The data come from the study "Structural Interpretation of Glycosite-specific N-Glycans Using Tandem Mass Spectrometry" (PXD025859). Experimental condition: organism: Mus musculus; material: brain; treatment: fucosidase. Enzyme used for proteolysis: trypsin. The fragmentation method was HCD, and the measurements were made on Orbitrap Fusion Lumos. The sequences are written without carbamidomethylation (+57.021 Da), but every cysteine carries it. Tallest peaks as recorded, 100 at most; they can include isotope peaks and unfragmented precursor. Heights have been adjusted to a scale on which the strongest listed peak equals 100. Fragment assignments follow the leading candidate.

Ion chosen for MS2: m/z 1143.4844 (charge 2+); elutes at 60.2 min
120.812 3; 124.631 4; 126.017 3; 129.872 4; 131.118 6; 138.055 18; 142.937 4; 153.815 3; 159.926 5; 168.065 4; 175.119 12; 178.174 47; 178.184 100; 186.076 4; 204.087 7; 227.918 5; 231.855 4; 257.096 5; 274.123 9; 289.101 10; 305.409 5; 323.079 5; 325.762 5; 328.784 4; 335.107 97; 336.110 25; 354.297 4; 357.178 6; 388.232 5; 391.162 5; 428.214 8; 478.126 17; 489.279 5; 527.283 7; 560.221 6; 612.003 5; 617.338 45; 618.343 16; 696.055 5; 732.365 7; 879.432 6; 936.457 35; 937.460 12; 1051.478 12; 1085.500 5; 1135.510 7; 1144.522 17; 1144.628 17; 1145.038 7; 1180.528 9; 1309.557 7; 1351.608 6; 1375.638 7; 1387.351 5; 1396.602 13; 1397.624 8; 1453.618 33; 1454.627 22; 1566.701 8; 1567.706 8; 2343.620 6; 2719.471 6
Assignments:
y(7)	617.34
y(10)	936.46
y(15)	1453.62
y(15) 13C	1454.63
CSDD internal	478.13
y(7) 13C	618.34
y(14)	1396.60
y(11)	1051.48
y(10) 13C	937.46
y(1)	175.12
y(12)	1180.53
b(2)	274.12
y(16)	1566.70
y(16) 13C	1567.71
y(8)	732.37
y(13)	1309.56
y(9)	879.43
y(4)	388.23
y(5)	489.28
FDGA internal	391.16
Putative peptide: ICSDDELGSEEDGFDGATAAAR, probability 99%
Calculated mass: 2284.9390 Da | Bond coverage: 14 of 21 | Observed mass: 2284.954 Da | Specificity: one end was not made by the enzyme